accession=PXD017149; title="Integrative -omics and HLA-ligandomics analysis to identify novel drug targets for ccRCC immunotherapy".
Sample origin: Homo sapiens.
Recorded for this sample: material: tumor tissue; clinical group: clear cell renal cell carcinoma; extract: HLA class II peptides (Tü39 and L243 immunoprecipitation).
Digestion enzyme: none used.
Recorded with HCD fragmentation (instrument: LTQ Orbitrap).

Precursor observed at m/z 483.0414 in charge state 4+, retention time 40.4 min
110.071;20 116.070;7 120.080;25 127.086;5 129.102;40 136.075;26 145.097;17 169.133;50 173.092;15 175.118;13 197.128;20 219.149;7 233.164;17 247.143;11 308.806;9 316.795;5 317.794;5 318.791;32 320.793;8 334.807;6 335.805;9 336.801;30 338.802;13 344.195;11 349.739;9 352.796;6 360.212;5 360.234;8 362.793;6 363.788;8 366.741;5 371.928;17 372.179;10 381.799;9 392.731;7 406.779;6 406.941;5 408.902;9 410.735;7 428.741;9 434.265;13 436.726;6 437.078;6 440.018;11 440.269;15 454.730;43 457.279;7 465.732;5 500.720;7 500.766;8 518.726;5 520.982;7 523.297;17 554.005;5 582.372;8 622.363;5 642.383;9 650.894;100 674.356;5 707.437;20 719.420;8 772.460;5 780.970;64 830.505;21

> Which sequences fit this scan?
1. ATPVFIPLRSKPVYGKR 0.99

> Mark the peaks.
{"y1": 175.118, "y3": 360.234, "y4": 523.297, "y5": 622.363, "y6": 719.420, "y6^2": 360.212, "y11^2": 650.894, "y11^3": 434.265, "y12^2": 707.437, "y13^2": 780.970, "y13^3": 520.982, "y14^2": 830.505, "y14^3": 554.005, "y15^4": 440.018, "b2": 173.092, "y11-NH3^2": 642.383, "y13-NH3^2": 772.460, "a2": 145.097, "internal PV-CO": 169.133, "internal PV": 197.128, "internal VF-CO": 219.149, "internal VF": 247.143, "internal PVF": 344.195, "internal PVFI": 457.279, "internal PLRSK": 582.372, "Imm-F": 120.080, "Imm-Y": 136.075, "y15^4 isotope": 440.269}